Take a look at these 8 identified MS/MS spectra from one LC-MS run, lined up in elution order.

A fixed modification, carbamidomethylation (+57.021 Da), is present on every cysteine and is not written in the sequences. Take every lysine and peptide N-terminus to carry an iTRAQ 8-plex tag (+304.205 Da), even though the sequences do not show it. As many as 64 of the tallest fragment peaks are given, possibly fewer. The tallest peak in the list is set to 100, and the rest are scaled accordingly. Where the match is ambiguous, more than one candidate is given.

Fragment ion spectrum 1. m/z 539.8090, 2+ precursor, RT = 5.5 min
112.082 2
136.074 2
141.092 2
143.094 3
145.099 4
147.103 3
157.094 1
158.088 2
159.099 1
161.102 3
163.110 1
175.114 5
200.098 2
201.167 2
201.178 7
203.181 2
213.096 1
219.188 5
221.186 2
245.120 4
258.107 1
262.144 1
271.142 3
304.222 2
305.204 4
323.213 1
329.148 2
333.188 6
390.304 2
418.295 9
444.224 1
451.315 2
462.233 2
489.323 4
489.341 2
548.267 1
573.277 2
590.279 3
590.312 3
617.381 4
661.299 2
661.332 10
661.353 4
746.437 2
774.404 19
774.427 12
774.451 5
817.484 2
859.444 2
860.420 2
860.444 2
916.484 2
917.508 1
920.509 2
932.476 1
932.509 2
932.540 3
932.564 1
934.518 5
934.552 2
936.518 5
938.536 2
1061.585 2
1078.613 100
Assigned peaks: 333.19 is y3; 462.23 is y4; 590.28 is y5; 661.33 is y6; 418.30 is b1; 489.34 is b2; 617.38 is b3; 746.44 is b4; 817.48 is b5; 245.12 is y2-NH3; 444.22 is y4-H2O; 390.30 is a1; 1078.61 is parent
Candidate: LAQEASR
Reliability: 99%
Formula: C38[13C]7H79N14[15N]O15
Explained intensity: 48%

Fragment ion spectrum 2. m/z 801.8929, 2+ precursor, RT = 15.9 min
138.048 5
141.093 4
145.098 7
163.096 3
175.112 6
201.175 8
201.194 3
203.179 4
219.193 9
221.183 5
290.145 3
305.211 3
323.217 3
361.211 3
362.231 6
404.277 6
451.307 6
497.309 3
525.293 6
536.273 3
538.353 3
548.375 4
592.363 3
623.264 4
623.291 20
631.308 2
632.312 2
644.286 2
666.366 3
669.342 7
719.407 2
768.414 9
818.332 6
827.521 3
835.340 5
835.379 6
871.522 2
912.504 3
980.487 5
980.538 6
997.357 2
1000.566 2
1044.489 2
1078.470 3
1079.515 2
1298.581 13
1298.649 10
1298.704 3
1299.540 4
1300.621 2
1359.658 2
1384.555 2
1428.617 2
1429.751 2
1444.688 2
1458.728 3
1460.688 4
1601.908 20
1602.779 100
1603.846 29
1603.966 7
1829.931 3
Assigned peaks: 290.15 is y2; 623.26 is y5; 835.34 is y7; 1078.47 is y10; 362.23 is b1; 525.29 is b2; 669.34 is b4; 768.41 is b5; 980.49 is b7; 818.33 is y7-NH3; 305.21 is whole tag
Candidate: GYGSVPDGFEDR
Reliability: 90%
Formula: C63[13C]7H103N18[15N]O24
Explained intensity: 14%
Species: Arachis hypogaea

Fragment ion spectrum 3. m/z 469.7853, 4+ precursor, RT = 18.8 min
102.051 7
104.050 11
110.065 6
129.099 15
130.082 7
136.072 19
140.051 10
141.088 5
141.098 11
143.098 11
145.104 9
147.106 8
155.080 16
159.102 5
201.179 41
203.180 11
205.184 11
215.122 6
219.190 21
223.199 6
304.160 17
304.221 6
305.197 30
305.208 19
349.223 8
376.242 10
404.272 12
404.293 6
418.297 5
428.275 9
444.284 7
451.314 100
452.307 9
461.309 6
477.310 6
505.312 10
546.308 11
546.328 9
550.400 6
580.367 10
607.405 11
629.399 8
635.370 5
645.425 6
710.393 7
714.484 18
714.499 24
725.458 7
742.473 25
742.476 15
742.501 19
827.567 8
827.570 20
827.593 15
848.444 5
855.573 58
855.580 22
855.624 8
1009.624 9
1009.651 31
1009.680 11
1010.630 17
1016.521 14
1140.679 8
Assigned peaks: 451.31 is y1; 607.41 is y3; 461.31 is b1; 629.40 is b3; 742.48 is b4; 855.57 is b5; 1009.65 is b7; 1140.68 is b8; 635.37 is b9(2+); 725.46 is b4-NH3; 714.48 is a4; 827.57 is a5; 104.05 is Imm-M; 305.21 is whole tag
Candidate: RAPLIPGMEGVK
Reliability: 99%
Formula: C70[13C]14H146N22[15N]2O21S
Explained intensity: 35%

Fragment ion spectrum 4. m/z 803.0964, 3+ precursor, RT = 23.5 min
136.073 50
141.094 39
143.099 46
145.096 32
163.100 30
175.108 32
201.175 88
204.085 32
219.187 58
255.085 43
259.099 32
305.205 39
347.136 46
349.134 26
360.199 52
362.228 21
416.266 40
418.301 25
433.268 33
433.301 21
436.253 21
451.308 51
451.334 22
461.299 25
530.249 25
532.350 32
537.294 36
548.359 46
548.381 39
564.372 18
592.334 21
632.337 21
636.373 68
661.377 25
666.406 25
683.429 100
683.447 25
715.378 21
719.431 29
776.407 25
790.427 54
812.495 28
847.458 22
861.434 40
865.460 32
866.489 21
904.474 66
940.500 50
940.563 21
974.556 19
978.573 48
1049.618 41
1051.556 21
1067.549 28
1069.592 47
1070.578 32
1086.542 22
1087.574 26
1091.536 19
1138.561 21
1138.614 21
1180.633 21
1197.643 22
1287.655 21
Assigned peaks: 416.27 is y4; 632.34 is y6; 861.43 is y9; 1086.54 is y12; 436.25 is b1; 537.29 is b2; 636.37 is b3; 865.46 is b5; 978.57 is b6; 847.46 is b5-H2O
Candidate: MTVTQLAASGGPGAASATDVAAR
Reliability: 90%
Formula: C93[13C]7H171N30[15N]O35S
Explained intensity: 16%
Species: Arachis hypogaea

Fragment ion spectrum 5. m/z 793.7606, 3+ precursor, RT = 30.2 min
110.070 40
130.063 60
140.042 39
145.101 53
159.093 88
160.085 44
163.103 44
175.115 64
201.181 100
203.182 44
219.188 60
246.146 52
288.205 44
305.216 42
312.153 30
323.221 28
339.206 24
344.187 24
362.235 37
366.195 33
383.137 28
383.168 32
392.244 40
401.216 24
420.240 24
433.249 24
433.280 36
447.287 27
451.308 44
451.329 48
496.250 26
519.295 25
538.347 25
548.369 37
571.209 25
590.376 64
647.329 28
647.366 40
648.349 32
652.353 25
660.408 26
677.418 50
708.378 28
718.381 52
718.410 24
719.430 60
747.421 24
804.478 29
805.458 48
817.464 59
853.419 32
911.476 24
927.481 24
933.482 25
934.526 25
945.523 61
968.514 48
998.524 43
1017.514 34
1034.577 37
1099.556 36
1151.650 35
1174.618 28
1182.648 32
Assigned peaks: 519.30 is y5; 647.37 is y7; 718.38 is y8; 817.46 is y9; 945.52 is y10; 433.28 is b1; 660.41 is b3; 747.42 is b4; 933.48 is b6; 401.22 is y4-NH3; 1017.51 is b7-NH3; 159.09 is Imm-W; 305.22 is whole tag
Candidate: QLNSGETWTIQVAAGTTAAR
Reliability: 90%
Formula: C95[13C]7H167N30[15N]O34
Explained intensity: 22%
Species: Arachis hypogaea

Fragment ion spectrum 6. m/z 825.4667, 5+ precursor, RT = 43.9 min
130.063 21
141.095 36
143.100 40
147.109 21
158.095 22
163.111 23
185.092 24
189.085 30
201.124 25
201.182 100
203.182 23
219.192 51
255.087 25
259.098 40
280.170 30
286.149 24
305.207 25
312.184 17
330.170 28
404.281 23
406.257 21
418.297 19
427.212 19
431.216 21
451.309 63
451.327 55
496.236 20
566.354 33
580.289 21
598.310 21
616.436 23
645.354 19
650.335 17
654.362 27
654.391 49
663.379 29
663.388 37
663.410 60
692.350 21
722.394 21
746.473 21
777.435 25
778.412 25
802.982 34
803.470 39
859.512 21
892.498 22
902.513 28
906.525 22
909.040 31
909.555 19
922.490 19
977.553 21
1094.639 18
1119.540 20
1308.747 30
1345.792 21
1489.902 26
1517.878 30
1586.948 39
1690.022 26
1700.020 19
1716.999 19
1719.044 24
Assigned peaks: 451.33 is y1; 566.35 is y2; 663.39 is y3; 777.44 is y4; 406.26 is b1; 778.41 is b4; 654.39 is b6(2+); 1517.88 is b8; 802.98 is b9(2+); 859.51 is b10(2+); 909.04 is b11(2+); 1700.02 is b10-H2O; 1489.90 is a8; 330.17 is internal TLD
Candidate: TWEGPKPISIVGSTGSIGTQTLDIVAENPDK
Reliability: 90%
Formula: C162[13C]21H300N45[15N]3O58
Explained intensity: 24%

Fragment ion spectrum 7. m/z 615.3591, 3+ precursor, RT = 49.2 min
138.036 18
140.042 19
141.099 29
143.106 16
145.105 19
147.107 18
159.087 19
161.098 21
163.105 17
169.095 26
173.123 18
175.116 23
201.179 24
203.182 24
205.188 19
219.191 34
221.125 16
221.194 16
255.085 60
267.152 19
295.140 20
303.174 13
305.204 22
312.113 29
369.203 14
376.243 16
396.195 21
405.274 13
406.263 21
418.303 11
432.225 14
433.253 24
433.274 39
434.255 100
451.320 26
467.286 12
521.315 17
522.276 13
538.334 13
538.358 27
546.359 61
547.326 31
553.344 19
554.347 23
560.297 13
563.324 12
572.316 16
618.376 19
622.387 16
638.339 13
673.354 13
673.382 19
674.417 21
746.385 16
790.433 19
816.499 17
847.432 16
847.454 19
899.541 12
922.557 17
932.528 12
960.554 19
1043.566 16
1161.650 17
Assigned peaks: 175.12 is y1; 303.17 is y3; 432.23 is y4; 673.35 is y6; 899.54 is y8; 433.27 is b2; 546.36 is b3; 674.42 is b4; 816.50 is b6; 405.27 is a2
Candidate: GAIQAAELLLQEGAR
Reliability: 99%
Formula: C73[13C]7H138N23[15N]O25
Explained intensity: 16%
Species: Arachis hypogaea

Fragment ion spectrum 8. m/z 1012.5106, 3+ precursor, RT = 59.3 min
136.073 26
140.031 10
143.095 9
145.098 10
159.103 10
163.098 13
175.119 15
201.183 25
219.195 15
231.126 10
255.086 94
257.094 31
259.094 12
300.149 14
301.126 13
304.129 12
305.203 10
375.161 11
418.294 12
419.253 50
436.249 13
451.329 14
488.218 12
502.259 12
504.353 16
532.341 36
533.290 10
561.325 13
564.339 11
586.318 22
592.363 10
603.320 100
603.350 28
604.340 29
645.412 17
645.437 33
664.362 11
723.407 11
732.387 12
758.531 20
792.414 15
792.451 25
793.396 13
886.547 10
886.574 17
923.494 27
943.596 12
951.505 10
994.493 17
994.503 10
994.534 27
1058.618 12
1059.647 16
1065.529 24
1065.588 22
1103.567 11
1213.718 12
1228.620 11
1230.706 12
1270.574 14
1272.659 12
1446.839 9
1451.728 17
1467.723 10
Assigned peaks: 175.12 is y1; 603.32 is y5; 436.25 is b1; 792.41 is b5; 994.50 is b7; 1065.53 is b8; 1467.72 is b12-H2O; 564.34 is a3; 136.07 is Imm-Y
Candidate: MGVAEMAAYGTVVNSFEELEPPYAR
Reliability: 90%
Formula: C128[13C]7H207N32[15N]O42S2
Explained intensity: 19%

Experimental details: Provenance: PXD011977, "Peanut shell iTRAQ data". The origin of the sample is Arachis hypogaea. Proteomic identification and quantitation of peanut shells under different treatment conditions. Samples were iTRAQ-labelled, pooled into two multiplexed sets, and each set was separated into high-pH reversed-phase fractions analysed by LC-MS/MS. Sample conditions: run type: fraction series; material: shell; extract: high-pH reversed-phase peptide fraction; itraq channels: mixed treatment conditions. Protein cleavage by trypsin. Instrument for these spectra: TripleTOF 5600.